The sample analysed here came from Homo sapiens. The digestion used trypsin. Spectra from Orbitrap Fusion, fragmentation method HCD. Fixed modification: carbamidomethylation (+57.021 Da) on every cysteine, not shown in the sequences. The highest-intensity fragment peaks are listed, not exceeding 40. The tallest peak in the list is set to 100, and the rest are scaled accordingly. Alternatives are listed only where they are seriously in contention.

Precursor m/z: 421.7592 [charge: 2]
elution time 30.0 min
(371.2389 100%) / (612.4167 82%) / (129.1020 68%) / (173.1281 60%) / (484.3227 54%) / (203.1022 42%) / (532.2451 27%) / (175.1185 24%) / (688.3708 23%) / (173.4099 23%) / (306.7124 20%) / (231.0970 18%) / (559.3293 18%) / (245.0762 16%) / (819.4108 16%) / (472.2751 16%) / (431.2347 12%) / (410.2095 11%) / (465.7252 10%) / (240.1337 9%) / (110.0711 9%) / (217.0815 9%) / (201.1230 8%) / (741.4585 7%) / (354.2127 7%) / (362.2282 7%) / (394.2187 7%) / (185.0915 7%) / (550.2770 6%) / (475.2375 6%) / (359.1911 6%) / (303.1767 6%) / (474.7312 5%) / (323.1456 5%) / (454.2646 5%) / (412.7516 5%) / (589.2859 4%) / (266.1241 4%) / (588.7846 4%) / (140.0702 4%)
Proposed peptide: TEKIPVR, high, 99%
Modifications: none | Molecular formula: C37H67N11O11 | Precursor mass error: +2.0 ppm | Backbone bonds with an ion: 5 of 6 | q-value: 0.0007 | Species: Homo sapiens
Peak identities:
| m/z | ion |
|---|---|
| 175.1185 | y1 |
| 203.1022 | a2 |
| 231.0970 | b2 |
| 306.7124 | y5++ |
| 354.2127 | y3-NH3 |
| 359.1911 | b3 |
| 362.2282 | y6-H2O++ |
| 371.2389 | y3 |
| 412.7516 | p-H2O++ |
| 454.2646 | b4-H2O |
| 472.2751 | b4 |
| 484.3227 | y4 |
| 612.4167 | y5 |
| 741.4585 | y6 |